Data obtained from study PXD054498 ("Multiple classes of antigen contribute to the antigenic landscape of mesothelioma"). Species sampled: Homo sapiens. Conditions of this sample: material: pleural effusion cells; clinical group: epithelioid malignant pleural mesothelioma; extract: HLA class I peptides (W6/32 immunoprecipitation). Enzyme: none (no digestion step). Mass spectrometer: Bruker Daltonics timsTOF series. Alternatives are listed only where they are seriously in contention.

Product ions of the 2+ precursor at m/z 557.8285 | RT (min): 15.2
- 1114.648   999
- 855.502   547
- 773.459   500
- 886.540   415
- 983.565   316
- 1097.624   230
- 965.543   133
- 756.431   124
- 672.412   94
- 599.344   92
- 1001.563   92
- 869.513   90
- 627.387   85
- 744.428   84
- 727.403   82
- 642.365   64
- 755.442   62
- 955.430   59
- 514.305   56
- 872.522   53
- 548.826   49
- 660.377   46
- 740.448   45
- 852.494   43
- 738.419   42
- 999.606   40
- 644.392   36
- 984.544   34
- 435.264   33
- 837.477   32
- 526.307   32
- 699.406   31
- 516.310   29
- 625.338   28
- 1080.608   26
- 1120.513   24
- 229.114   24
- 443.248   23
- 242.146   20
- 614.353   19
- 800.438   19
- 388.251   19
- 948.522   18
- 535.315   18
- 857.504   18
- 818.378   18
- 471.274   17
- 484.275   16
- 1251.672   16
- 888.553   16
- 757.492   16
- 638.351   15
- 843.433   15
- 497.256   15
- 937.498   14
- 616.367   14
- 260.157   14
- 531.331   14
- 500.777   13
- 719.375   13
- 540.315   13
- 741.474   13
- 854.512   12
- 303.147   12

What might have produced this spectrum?
DLITRQKQL, 0.90 or EVITRQKQL, 0.05
Another sequence also explains some of the peaks.

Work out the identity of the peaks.
229.114,b2
242.146,y2-18
260.157,y2
388.251,y3
435.264,y7-17^2
443.248,b4
514.305,int TRQK
516.310,y4
548.826,precursor-18^2
599.344,b5
672.412,y5
699.406,a6
727.403,b6
755.442,y6-18
756.431,y6-17
773.459,y6
837.477,b7-18
855.502,b7
869.513,y7-17
886.540,y7
965.543,b8-18
983.565,b8
999.606,y8
1114.648,precursor

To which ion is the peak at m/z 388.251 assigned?
The peak at m/z 388.251 comes from y3, that is, the last 3 residues (KQL), charge 1+.